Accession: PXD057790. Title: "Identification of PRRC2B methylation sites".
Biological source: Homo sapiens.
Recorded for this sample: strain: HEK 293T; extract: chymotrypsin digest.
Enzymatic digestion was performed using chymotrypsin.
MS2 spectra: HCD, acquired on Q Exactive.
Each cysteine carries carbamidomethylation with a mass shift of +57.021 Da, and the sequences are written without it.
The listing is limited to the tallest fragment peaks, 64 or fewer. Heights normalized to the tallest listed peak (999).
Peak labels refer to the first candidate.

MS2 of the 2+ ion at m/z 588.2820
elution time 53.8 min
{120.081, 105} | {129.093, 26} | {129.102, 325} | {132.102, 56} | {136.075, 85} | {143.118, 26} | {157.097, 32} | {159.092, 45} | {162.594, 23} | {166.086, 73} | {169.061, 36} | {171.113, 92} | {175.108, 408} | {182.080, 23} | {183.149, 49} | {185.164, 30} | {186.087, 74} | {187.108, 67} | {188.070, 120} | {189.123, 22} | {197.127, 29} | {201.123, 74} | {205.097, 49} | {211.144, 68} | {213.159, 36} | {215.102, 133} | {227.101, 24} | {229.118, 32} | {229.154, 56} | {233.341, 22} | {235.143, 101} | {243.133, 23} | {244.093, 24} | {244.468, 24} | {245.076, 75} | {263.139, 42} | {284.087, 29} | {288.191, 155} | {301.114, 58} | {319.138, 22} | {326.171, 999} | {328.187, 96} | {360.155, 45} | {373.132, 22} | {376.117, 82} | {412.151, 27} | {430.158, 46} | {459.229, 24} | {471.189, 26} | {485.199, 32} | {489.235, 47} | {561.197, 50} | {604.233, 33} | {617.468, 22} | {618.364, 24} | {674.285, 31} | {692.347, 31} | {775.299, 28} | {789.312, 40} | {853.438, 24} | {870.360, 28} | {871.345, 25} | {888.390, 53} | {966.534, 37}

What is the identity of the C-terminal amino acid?
V, that is, valine.

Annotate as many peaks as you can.
175.108 y2+ +GV, 288.191 y3+ +I, 186.087 b2+ +GQ, 301.114 b3+ +D, 430.158 b4+ +E, 561.197 b5+ +M, 674.285 b6+ +I, 789.312 b7+ +D, 888.390 b8+ +V, 157.097 y2-H2O+, 169.061 b2-NH3+, 284.087 b3-NH3+, 412.151 b4-H2O+, 870.360 b8-H2O+, 871.345 b8-NH3+, 328.187 int. IDV, 376.117 int. DEM, 459.229 int. MIDV

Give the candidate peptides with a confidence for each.
GQDEMIDVIGV
Assignment confidence: confident, 99%

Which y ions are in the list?
y2 and y3.

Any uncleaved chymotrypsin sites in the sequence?
No, none.